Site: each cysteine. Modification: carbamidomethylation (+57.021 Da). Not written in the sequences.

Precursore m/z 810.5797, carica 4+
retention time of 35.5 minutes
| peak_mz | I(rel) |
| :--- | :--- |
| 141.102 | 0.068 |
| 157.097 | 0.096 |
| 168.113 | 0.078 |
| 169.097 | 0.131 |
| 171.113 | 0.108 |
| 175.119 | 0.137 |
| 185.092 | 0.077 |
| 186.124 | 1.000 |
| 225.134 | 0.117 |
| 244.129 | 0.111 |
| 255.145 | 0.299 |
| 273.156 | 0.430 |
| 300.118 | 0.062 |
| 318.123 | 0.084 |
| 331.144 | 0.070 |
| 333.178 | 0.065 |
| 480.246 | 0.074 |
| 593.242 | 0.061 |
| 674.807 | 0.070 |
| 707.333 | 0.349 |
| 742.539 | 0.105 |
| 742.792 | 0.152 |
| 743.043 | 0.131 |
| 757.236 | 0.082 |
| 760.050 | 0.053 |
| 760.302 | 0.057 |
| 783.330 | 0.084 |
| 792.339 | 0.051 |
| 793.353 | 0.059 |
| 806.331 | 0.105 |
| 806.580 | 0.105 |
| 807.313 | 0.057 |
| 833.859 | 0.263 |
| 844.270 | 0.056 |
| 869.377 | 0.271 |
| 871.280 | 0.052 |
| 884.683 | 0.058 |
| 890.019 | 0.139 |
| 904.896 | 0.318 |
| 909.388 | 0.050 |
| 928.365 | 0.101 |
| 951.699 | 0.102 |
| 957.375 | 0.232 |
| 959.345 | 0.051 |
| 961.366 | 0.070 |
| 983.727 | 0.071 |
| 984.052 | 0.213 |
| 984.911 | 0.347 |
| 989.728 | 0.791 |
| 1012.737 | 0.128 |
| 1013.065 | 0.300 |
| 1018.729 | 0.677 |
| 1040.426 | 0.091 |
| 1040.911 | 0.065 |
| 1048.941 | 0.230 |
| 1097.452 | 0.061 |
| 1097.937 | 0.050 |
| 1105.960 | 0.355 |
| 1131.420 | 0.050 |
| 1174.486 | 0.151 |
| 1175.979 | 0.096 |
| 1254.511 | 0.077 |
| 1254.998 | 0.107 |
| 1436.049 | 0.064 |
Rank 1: GKSPSDCCHNQCAAGCTGPRESDCLVCR [99%]
Mods: only the fixed ones; Theoretical neutral mass: 3238.2889 Da; Cleavages seen: 17 of 27; Protein match: Epidermal growth factor receptor (EGFR, P00533); Protein positions: 225-252; Organism: Homo sapiens
Fragment matches: y1 at 175.12, y5 at 707.33, y7 at 909.39, y11^2+ at 674.81, y14^2+ at 833.86, y15^2+ at 869.38, y16^2+ at 904.90, y17^2+ at 984.91, y18^2+ at 1048.94, y19^2+ at 1105.96, y20^2+ at 1174.49, y20^3+ at 783.33, y21^2+ at 1254.51, y22^3+ at 890.02, y23^3+ at 928.37, y24^3+ at 957.38, y25^3+ at 989.73, y25^4+ at 742.54, y26^3+ at 1018.73, b2 at 186.12, b3 at 273.16, y2-NH3 at 318.12, y18-NH3^2+ at 1040.43, y19-NH3^2+ at 1097.45, b2-H2O at 168.11, b2-NH3 at 169.10, b3-H2O at 255.15, precursor-NH3^4+ at 806.33, internal SP-CO at 157.10, internal SP at 185.09, internal PSD at 300.12, internal PSDCCH at 757.24, y25^4+ 13C at 742.79, y25^4+ 13C2 at 743.04, precursor-NH3^4+ 13C at 806.58

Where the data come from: Species: Homo sapiens. Sample details: material: cells; genotype: wild type EGFR; extract: EGFR immunoprecipitate; method: AP-MS, Q Exactive. Digestion enzyme: trypsin. The technique used to fragment the peptides was HCD.